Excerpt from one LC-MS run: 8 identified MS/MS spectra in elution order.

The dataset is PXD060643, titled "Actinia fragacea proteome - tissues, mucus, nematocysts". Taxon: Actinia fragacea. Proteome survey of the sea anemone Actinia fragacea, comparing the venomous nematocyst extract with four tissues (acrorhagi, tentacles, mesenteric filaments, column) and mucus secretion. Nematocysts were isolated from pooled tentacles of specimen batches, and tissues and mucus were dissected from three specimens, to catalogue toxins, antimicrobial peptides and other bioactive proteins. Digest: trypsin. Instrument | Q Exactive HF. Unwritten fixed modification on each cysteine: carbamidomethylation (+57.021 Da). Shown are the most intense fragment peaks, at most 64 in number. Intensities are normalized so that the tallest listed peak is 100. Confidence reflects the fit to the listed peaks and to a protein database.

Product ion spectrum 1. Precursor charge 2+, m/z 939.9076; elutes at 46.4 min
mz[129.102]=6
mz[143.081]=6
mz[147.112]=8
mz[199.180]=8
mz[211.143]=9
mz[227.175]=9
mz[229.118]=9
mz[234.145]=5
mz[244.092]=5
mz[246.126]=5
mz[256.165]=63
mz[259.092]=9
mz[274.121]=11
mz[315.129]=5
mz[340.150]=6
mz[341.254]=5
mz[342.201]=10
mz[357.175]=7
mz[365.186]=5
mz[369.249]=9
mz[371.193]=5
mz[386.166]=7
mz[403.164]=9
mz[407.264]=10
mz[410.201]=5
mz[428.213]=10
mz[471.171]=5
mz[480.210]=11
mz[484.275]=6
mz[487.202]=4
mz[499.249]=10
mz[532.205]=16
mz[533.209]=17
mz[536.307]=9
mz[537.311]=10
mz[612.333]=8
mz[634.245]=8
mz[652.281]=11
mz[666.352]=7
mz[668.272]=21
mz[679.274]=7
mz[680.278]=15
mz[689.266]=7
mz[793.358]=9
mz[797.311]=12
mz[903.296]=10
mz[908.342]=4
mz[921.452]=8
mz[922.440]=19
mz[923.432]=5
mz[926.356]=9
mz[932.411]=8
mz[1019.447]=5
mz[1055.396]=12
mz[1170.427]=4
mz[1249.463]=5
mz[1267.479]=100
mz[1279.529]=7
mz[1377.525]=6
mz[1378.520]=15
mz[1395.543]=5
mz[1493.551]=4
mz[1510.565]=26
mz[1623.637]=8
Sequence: AAILDQPDEEEGMDMSK [near certain, 99%]
Ion assignments: 1267.479 [y11], 256.165 [b3], 1510.565 [y13], 668.272 [y6], 1378.520 [y12-NH3], 1055.396 [y9], 797.311 [y7], 480.210 [y4], 342.201 [internal-ILD], 926.356 [y8], 229.118 [internal-LD], 227.175 [internal-IL], 259.092 [internal-EE], 369.249 [b4], 147.112 [y1], 1623.637 [y14], 634.245 [y11 2+], 199.180 [internal-IL-CO], 612.333 [b6], 357.175 [internal-LDQ], 689.266 [y12-H2O 2+], 143.081 [b2], 1377.525 [y12-H2O], 484.275 [b5], 129.102 [y1-H2O], 234.145 [y2], 341.254 [a4], 471.171 [internal-PDEE], 244.092 [internal-DQ], 365.186 [y3], 1395.543 [y12], 1249.463 [y11-H2O], 1493.551 [y13-NH3], 1170.427 [y10], 908.342 [y8-H2O]

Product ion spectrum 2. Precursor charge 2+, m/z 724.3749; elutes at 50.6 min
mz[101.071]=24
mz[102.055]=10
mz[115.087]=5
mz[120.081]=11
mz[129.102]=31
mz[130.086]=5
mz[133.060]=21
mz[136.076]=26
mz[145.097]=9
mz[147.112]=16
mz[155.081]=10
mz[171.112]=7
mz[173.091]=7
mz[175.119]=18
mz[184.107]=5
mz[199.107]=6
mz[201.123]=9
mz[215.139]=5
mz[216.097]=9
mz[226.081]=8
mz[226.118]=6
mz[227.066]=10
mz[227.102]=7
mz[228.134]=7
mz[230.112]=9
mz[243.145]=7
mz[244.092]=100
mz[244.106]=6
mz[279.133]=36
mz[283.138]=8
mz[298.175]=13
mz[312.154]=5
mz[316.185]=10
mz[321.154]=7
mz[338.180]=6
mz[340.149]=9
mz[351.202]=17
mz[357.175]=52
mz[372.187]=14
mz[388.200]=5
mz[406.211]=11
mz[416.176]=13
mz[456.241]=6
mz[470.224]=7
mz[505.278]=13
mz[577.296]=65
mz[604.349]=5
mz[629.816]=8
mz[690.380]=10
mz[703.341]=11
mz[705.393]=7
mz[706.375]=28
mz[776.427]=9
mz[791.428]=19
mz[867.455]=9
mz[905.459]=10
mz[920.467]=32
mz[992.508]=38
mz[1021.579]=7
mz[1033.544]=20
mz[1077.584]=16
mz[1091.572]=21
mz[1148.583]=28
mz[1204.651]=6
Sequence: DQLVSEATVVQMK [near certain, 99%]
Ion assignments: 244.092 [b2], 357.175 [b3], 992.508 [y9], 129.102 [y1-H2O], 101.071 [imm Q], 1091.572 [y10], 147.112 [y1], 505.278 [y4], 406.211 [y3], 102.055 [imm E], 905.459 [y8], 227.066 [b2-NH3], 216.097 [a2], 776.427 [y7], 340.149 [b3-NH3], 226.081 [b2-H2O], 705.393 [y6], 456.241 [b4], 1204.651 [y11], 130.086 [y1-NH3], 388.200 [y3-H2O], 604.349 [y5]

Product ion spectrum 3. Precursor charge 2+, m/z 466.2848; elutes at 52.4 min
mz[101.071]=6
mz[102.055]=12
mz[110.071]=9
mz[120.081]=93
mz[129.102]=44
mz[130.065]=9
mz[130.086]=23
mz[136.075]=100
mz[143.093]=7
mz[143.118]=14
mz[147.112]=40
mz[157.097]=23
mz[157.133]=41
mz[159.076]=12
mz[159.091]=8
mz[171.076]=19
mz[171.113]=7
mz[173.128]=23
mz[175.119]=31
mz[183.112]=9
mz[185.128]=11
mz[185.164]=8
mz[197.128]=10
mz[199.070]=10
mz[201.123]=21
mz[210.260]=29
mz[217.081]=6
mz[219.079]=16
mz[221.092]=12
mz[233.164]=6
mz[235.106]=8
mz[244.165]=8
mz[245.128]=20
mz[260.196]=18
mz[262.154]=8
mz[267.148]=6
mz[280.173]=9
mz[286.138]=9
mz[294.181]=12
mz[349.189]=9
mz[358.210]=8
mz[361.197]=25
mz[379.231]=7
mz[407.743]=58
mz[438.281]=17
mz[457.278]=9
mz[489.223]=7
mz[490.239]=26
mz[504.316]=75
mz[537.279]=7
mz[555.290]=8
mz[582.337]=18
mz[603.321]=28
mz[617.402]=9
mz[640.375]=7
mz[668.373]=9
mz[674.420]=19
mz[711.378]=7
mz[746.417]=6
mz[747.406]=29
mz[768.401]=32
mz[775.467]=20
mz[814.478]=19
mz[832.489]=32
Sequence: VGTGLPFIK [near certain, 99%]
Ion assignments: 120.081 [imm F], 504.316 [y4], 407.743 [y8-H2O 2+], 129.102 [a2], 147.112 [y1], 832.489 [y8], 157.097 [b2], 130.086 [y1-NH3], 775.467 [y7], 814.478 [y8-H2O], 674.420 [y6], 260.196 [y2], 617.402 [y5], 457.278 [precursor-H2O 2+], 358.210 [internal-LPF], 379.231 [y7-H2O 2+]

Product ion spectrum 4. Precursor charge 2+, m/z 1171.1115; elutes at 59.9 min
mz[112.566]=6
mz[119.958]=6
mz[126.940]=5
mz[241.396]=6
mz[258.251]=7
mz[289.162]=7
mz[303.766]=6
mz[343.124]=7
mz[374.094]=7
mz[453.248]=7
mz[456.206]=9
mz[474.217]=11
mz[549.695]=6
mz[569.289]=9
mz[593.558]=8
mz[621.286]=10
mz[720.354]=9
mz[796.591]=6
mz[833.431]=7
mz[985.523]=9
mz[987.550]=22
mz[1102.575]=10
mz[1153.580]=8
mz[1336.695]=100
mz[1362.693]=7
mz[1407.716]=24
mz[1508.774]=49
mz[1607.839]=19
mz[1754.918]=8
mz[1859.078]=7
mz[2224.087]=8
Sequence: ISGDTIFVTAPHDTTGGIIGVNR [very likely, 90%]
Ion assignments: 1336.695 [y13], 1508.774 [y15], 1407.716 [y14], 987.550 [y10], 1607.839 [y16], 474.217 [b5], 1102.575 [b11], 569.289 [b6-H2O], 456.206 [b5-H2O], 1754.918 [y17], 833.431 [b8], 289.162 [y2]

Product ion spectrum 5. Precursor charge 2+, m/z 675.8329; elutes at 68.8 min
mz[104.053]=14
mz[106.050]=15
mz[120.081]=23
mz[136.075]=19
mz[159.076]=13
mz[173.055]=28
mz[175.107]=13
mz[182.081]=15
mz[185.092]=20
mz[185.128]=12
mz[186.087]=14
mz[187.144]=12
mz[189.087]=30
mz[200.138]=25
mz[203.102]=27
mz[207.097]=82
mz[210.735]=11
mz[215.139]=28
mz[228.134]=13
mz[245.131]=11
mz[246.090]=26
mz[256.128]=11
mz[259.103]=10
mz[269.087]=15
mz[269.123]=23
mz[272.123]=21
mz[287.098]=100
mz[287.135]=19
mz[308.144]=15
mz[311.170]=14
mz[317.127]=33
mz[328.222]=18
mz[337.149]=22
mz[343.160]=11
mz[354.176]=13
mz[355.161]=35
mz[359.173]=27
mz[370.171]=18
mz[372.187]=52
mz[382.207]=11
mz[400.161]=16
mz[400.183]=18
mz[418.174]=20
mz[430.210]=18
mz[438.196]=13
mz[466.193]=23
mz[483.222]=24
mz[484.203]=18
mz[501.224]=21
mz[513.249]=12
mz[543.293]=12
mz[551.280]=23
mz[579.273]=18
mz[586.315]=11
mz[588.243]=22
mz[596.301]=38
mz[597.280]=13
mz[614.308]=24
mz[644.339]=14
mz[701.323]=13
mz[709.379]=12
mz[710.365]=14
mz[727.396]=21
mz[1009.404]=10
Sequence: GDNITLLMNATTS [near certain, 99%]
Ion assignments: 287.098 [b3], 207.097 [y2], 372.187 [a4], 596.301 [b6-H2O], 317.127 [internal-MNA], 189.087 [y2-H2O], 173.055 [b2], 359.173 [internal-LMN], 483.222 [b5-H2O], 614.308 [b6], 269.123 [internal-NAT-H2O], 501.224 [b5], 727.396 [b7], 418.174 [internal-MNAT], 287.135 [internal-NAT], 484.203 [b5-NH3], 430.210 [internal-LMNA], 328.222 [internal-ITL], 400.183 [b4], 106.050 [y1], 269.087 [b3-H2O], 308.144 [y3], 104.053 [imm M], 710.365 [b7-NH3], 597.280 [b6-NH3], 709.379 [b7-H2O], 343.160 [internal-DNI], 586.315 [a6], 259.103 [a3]

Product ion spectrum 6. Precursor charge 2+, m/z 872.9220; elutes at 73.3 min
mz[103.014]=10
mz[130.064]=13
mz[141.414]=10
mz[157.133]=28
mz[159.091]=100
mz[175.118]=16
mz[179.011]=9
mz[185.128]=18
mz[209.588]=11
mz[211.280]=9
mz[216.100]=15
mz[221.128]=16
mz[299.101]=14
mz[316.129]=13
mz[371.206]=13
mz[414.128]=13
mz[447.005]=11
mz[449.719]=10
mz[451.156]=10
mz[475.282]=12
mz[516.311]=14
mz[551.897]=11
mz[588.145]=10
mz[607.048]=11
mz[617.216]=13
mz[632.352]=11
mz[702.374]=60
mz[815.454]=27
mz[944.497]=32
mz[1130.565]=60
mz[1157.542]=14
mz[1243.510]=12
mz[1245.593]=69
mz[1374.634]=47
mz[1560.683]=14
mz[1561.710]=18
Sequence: AIWEDGEELGEEVLR [near certain, 99%]
Ion assignments: 159.091 [imm W], 1245.593 [y11], 702.374 [y6], 1130.565 [y10], 1374.634 [y12], 944.497 [y8], 157.133 [a2], 815.454 [y7], 185.128 [b2], 175.118 [y1], 516.311 [y4], 371.206 [b3], 316.129 [internal-WE]

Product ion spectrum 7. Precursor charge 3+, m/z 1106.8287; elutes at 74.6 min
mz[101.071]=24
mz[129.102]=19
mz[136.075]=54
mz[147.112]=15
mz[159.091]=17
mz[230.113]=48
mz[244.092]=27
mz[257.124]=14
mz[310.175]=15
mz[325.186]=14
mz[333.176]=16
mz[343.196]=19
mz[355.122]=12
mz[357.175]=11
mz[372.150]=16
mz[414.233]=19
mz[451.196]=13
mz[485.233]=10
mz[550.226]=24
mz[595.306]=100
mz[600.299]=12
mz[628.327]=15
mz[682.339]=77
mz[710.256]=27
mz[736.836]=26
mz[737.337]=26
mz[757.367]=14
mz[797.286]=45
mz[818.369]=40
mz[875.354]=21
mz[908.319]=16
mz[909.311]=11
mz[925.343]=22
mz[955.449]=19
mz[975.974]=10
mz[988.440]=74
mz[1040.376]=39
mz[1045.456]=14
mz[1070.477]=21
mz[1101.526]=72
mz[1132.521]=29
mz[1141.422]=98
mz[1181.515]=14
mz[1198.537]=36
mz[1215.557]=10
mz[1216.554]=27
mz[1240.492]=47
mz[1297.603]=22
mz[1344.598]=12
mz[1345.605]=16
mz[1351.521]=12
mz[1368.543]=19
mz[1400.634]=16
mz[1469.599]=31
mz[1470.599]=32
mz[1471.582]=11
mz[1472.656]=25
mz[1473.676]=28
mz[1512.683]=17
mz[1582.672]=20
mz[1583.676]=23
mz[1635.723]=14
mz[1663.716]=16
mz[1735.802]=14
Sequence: TQLDGLEQCVANAGSDFSQVQDCISPSTKY [very likely, 90%]
Ion assignments: 595.306 [y5], 682.339 [y6], 136.075 [imm Y], 230.113 [b2], 1198.537 [y10], 101.071 [imm Q], 1297.603 [y11], 1070.477 [y9], 343.196 [b3], 414.233 [internal-PSTK], 955.449 [y8], 1512.683 [y13], 1400.634 [b13], 628.327 [b6], 310.175 [y2], 1045.456 [b9], 257.124 [internal-ANA], 757.367 [b7], 325.186 [b3-H2O], 1181.515 [y10-NH3], 357.175 [internal-QLD], 1215.557 [b11]

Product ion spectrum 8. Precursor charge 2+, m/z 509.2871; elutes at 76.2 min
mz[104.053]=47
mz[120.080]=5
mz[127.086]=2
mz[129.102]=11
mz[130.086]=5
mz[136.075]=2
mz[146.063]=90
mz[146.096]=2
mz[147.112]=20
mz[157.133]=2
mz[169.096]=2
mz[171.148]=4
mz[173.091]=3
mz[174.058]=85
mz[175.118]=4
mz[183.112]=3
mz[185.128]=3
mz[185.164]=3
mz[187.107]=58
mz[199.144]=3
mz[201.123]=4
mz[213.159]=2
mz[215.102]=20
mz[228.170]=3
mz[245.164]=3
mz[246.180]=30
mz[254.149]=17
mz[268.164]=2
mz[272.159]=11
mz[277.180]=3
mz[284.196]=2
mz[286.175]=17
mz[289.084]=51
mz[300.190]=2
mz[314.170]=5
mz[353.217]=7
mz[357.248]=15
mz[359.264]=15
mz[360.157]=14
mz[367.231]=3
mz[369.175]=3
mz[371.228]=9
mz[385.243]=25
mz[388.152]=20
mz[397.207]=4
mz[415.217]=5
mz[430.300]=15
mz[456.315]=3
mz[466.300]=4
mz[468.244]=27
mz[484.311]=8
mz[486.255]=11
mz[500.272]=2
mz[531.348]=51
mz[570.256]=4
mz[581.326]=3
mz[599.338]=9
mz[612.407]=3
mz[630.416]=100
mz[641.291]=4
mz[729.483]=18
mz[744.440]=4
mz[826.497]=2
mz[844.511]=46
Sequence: (ac)-MDVVTAIVK [near certain, 99%]
Ion assignments: 630.416 [y6], 146.063 [a1], 174.058 [b1], 187.107 [internal-DV-CO], 531.348 [y5], 289.084 [b2], 104.053 [imm M], 844.511 [y8], 246.180 [y2], 385.243 [internal-VTAI], 147.112 [y1], 215.102 [internal-DV], 388.152 [b3], 729.483 [y7], 286.175 [internal-TAI], 254.149 [internal-VTA-H2O], 430.300 [y4], 359.264 [y3], 360.157 [a3], 272.159 [internal-VTA], 129.102 [y1-H2O], 371.228 [internal-VVTA], 130.086 [y1-NH3], 314.170 [internal-DVV], 415.217 [internal-DVVT], 171.148 [internal-VV-CO], 570.256 [b5-H2O], 201.123 [internal-VT], 641.291 [b6-H2O], 173.091 [internal-TA], 185.164 [internal-IV-CO], 185.128 [internal-AI], 199.144 [internal-VV], 612.407 [y6-H2O], 183.112 [internal-VT-H2O], 228.170 [y2-H2O], 826.497 [y8-H2O], 213.159 [internal-IV], 268.164 [internal-TAI-H2O], 300.190 [internal-VVT], 284.196 [internal-AIV], 157.133 [internal-AI-CO]